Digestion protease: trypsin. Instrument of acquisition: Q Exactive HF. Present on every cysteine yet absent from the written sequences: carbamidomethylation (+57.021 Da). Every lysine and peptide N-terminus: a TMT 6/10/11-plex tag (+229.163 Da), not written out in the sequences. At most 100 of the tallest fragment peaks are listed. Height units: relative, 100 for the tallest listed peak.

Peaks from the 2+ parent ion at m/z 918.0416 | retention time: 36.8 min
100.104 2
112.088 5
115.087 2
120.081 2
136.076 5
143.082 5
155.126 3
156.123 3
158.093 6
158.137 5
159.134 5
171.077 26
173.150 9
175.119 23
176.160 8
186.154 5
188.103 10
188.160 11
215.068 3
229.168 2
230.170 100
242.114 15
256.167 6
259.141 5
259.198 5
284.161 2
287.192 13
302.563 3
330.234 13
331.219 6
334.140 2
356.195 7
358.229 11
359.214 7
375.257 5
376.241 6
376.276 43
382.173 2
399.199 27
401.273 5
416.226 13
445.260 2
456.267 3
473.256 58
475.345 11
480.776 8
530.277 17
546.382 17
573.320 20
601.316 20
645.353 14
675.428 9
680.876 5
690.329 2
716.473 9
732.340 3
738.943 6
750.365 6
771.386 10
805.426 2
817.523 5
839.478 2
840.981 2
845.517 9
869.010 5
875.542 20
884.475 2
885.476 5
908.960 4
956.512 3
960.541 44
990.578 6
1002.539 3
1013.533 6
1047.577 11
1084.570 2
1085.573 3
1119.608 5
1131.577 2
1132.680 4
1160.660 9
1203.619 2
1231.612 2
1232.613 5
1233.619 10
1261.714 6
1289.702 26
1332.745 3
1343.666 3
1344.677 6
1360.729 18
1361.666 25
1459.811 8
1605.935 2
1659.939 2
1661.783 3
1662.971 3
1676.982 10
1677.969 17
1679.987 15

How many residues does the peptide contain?
It contains 10 residues.

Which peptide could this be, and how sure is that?
EKEDSLEAVK [99%]

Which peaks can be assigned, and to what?
376.28 y1+; 475.35 y2+; 546.38 y3+; 675.43 y4+; 875.54 y6+; 990.58 y7+; 1119.61 y8+; 738.94 y9++; 359.21 b1+; 716.47 b2+; 845.52 b3+; 960.54 b4+; 1047.58 b5+; 1160.66 b6+; 1289.70 b7+; 645.35 b7++; 1360.73 b8+; 680.88 b8++; 1459.81 b9+; 331.22 a1+; 817.52 a3+; 1261.71 a7+; 1332.75 a8+; 230.17 whole tag

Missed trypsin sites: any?
Missed cleavage count: 1; located after K2.

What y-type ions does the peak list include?
y1, y2, y3, y4, y6, y7, y8 and y9.

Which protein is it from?
CAP-Gly domain-containing linker protein 1 (Clip1, Q922J3), residues 658 to 667.